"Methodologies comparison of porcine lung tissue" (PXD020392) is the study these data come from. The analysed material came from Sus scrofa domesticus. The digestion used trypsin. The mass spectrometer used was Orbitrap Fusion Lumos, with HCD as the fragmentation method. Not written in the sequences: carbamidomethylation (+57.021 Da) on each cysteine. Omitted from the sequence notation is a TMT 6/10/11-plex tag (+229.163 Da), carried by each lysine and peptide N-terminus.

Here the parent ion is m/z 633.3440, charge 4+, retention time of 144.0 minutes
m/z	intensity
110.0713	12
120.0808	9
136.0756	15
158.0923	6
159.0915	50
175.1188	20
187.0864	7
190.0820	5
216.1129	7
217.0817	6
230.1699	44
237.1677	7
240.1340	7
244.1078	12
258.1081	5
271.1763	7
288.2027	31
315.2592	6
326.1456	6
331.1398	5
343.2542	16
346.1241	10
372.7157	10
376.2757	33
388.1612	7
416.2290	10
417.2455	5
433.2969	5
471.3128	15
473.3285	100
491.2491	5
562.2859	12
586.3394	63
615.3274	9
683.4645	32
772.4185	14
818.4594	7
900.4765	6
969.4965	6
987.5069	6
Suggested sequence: IQDWQSMYQSTHIPIPK
Est. probability: 99%
Also possible: none found
Modified residues: only the fixed ones; Molecular formula: C110[13C]8H182N26[15N]2O31S; Calculated monoisotopic mass: 2529.3456 Da; Precursor error: +0.5 ppm; Matched intensity: 68%; Precursor neutral mass: 2529.347 Da; Order not fixed by the main ion series: M7-I13, P14-I15
Fragment annotation: y2 at 473.3285 | b3 at 586.3394 | immonium W at 159.0915 | whole tag at 230.1699 | y1 at 376.2757 | y4 at 683.4645 | b1 at 343.2542 | immonium Y at 136.0756 | b2 at 471.3128 | b4 at 772.4185 | immonium H at 110.0713 | y2²⁺ at 237.1677 | b6-H2O at 969.4965 | b5 at 900.4765 | b6 at 987.5069 | int. STH at 326.1456 | a1 at 315.2592